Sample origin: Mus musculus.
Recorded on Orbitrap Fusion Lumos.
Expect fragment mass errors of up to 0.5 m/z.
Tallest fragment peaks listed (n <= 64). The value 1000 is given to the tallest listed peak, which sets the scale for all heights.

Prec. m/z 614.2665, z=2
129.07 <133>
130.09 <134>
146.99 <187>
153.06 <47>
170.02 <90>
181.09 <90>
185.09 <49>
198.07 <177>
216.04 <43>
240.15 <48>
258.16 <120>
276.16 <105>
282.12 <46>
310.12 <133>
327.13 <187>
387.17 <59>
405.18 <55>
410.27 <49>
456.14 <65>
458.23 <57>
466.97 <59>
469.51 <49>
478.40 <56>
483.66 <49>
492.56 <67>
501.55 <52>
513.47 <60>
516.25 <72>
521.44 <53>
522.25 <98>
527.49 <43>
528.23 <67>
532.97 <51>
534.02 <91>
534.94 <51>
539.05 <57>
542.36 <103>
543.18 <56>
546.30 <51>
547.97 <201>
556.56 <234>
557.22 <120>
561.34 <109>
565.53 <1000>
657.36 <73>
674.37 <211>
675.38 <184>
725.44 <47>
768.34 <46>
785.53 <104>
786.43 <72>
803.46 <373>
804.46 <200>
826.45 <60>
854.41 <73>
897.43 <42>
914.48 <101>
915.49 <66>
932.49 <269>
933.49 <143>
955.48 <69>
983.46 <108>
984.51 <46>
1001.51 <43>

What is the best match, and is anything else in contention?
  KES[+79.9663]EEAEK[+42.0106]R - high

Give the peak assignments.
b2-H2O+ 240.15 | b2+ 258.16 | b3-H3PO4+ 327.13 | b4-H3PO4+ 456.14 | b8-H3PO4++ 478.40 | y4-NH3+ 528.23 | parent-H3PO4++ 565.53 | y5-NH3+ 657.36 | y5+ 674.37 | b7-H3PO4+ or y6-H2O+ 785.53 | y6+ 803.46 | y6+ 13C 804.46 | b8-H3PO4+ 955.48 | y8-H3PO4+ 1001.51

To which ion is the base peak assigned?
m/z 565.53 is assigned as parent-H3PO4++, that is, the whole peptide after loss of phosphoric acid.